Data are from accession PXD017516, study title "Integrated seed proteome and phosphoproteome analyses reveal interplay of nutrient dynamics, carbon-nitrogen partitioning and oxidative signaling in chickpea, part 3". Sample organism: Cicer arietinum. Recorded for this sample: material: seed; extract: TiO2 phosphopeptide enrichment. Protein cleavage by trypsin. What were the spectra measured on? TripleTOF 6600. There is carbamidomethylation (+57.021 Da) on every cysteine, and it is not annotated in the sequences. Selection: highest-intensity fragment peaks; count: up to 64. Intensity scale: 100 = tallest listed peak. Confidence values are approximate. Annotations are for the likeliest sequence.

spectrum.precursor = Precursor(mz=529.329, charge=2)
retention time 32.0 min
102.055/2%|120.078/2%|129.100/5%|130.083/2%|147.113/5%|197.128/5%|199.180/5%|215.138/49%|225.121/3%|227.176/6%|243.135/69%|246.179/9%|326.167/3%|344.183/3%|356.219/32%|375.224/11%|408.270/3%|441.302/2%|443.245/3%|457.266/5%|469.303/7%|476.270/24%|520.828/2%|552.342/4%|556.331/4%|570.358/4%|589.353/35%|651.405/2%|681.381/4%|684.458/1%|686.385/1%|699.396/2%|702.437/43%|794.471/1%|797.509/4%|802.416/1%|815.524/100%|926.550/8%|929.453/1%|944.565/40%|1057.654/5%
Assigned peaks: 102.06 (imm. E), 129.10 (y1-H2O), 147.11 (y1), 199.18 (internal-LL-CO), 215.14 (a2), 225.12 (b2-H2O), 227.18 (internal-LL), 243.14 (b2), 246.18 (y2), 344.18 (internal-LTE), 356.22 (b3), 375.22 (y3), 408.27 (y7++), 457.27 (internal-LLTE), 469.30 (b4), 476.27 (y4), 589.35 (y5), 702.44 (y6), 794.47 (b7-H2O), 797.51 (y7-H2O), 815.52 (y7), 926.55 (y8-H2O), 944.57 (y8), 1057.65 (parent)
Possible identities:
1. IELLLTEVK (0.99)
Mods: none; Chemical formula: C49H88N10O15; Monoisotopic mass: 1056.6431 Da; Cleavages seen: 8 of 8; From protein: 60S acidic ribosomal protein P2B-like (LOC101511804, A0A1S2XD74); Location: 39-47; Precursor neutral mass: 1056.643 Da; Residues whose order the peaks leave open: none